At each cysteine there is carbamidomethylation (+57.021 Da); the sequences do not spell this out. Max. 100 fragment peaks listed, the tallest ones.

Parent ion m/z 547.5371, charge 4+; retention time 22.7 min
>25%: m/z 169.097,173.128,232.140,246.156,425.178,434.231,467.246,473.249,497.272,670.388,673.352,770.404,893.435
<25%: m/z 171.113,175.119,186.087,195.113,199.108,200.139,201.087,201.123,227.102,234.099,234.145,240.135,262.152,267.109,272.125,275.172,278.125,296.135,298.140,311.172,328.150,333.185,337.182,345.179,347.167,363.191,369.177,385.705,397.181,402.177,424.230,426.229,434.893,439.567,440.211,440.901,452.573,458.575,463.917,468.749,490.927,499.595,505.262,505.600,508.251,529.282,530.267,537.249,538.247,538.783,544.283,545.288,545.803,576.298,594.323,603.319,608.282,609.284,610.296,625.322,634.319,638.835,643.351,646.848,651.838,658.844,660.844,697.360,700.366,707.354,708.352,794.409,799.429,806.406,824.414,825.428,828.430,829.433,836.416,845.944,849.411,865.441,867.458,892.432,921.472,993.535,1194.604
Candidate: AEAPKAEAPKPAP(+15.99)AETPAEPAK (unlikely, 25%) / AEAPKAEAPKP(+15.99)APAETPAEPAK (unlikely, 10%)
Fragment assignments (top candidate): [(1194.604, "y12"), (845.944, "y17^2"), (201.087, "b2"), (272.125, "b3"), (369.177, "b4"), (497.272, "b5"), (697.360, "b7"), (865.441, "b9"), (993.535, "b10"), (545.803, "b11^2"), (673.352, "b14^2"), (200.139, "y2-18"), (201.123, "y2-17"), (426.229, "y4-18"), (594.323, "y6-18"), (824.414, "y8-18"), (240.135, "b5-18^2")]

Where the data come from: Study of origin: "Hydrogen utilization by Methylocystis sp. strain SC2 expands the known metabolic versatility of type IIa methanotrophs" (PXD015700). This sample is of Methylocystis hydrogenophila origin. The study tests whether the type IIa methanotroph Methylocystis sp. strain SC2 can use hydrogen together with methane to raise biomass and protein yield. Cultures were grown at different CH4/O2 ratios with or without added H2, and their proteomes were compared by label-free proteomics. Recorded for this sample: strain: SC2; material: cells. Protein digestion was performed with trypsin. The instrument in this experiment was Q Exactive.